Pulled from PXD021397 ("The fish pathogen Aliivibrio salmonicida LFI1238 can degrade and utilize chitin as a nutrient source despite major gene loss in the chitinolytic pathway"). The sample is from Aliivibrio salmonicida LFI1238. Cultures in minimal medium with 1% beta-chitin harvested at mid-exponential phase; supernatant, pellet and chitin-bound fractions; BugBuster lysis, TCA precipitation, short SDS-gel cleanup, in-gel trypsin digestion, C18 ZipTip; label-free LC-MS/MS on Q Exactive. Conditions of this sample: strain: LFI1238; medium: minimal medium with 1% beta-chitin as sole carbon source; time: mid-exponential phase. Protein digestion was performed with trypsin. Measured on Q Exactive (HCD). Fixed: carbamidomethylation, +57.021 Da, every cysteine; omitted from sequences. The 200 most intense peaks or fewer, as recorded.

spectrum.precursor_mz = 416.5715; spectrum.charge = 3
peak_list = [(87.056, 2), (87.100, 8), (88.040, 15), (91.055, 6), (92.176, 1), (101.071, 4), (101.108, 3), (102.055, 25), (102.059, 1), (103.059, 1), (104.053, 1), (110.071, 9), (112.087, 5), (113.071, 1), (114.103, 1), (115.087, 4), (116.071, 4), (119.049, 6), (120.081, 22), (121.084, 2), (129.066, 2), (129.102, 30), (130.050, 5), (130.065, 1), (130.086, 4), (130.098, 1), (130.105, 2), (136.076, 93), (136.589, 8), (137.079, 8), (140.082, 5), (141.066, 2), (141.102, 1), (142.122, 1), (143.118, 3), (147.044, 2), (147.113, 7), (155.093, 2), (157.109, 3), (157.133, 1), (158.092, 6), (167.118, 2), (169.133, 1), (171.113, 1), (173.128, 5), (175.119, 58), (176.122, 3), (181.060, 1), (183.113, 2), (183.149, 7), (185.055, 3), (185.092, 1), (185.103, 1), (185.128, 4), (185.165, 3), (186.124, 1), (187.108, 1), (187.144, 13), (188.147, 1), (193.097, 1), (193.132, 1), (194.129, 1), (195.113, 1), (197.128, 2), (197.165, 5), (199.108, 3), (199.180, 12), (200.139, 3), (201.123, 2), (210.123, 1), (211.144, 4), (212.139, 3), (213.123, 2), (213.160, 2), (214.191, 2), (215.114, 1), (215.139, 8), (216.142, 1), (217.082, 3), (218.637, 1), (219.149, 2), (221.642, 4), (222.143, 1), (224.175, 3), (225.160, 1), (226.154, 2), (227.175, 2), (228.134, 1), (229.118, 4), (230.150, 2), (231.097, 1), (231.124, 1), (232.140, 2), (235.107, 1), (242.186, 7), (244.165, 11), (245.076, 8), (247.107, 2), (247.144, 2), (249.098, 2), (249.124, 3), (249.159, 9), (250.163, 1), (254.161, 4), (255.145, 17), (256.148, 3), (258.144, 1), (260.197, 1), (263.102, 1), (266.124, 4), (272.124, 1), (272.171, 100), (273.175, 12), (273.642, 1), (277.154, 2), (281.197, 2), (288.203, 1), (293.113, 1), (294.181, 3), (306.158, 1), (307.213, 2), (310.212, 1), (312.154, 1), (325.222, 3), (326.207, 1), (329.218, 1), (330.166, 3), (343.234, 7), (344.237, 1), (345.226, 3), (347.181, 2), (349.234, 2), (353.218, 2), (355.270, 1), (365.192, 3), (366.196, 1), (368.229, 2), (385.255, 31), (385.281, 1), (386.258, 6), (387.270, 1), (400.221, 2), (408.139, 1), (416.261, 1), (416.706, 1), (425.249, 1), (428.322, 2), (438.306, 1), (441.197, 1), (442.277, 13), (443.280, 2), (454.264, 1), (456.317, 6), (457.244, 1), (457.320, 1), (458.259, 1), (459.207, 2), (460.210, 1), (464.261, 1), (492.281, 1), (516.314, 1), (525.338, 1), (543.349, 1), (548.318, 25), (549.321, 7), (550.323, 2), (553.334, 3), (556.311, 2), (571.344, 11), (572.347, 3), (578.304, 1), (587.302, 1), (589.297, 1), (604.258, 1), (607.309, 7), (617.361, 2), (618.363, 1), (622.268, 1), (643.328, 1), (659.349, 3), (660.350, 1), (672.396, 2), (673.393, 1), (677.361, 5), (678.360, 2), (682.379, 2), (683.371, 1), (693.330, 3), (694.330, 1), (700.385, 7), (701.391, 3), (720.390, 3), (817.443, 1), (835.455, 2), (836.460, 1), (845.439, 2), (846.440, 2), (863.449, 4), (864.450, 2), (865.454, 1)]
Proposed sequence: KLTLDEYIPR (almost certain, 99%)
PTMs: none | Chemical formula: C57H94N14O17 | Theoretical neutral mass: 1246.6921 Da | Intensity explained: 65% | Cleavages seen: 8 of 9 | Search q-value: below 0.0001 | Source protein: Exported protein (VSAL_I1069, B6EIW0) | Order not fixed by the main ion series: K1-L2
Labelled peaks: 88.040 imm D, 101.108 a1, 102.055 imm E, 103.059 imm E+i, 112.087 imm R-NH3, 136.076 imm Y, 136.589 y2(2+), 137.079 imm Y+i, 157.109 y1-H2O, 158.092 y1-NH3, 175.119 y1, 176.122 y1+i, 183.149 internal IP-CO, 187.144 internal LT-CO, 188.147 internal LT-CO+i, 193.132 y3(2+), 197.128 internal LT-H2O, 201.123 internal LD-CO, 211.144 internal IP, 214.191 a2, 215.139 internal LT, 216.142 internal LT+i, 217.082 internal DE-CO, 224.175 b2-H2O, 225.160 b2-NH3, 229.118 internal LD, 242.186 b2, 245.076 internal DE, 249.159 internal YI-CO, 250.163 internal YI-CO+i, 254.161 y2-H2O, 255.145 y2-NH3, 256.148 y2-NH3+i, 272.171 y2, 273.175 y2+i, 277.154 internal YI, 293.113 internal EY, 312.154 internal TLD-H2O, 325.222 b3-H2O, 326.207 b3-NH3, 330.166 internal TLD, 343.234 b3, 344.237 b3+i, 368.229 y3-NH3, 385.255 y3, 386.258 y3+i, 408.139 internal DEY, 428.322 a4, 438.306 b4-H2O, 456.317 b4, 457.320 b4+i, 459.207 internal TLDE, 460.210 internal TLDE+i, 543.349 a5, 548.318 y4, 549.321 y4+i, 550.323 y4+2i, 553.334 b5-H2O, 571.344 b5, 572.347 b5+i, 659.349 y5-H2O, 660.350 y5-H2O+i, 672.396 a6, 673.393 a6+i, 677.361 y5, 678.360 y5+i, 682.379 b6-H2O, 700.385 b6, 701.391 b6+i, 835.455 a7, 836.460 a7+i, 845.439 b7-H2O, 846.440 b7-H2O+i, 863.449 b7, 864.450 b7+i, 865.454 b7+2i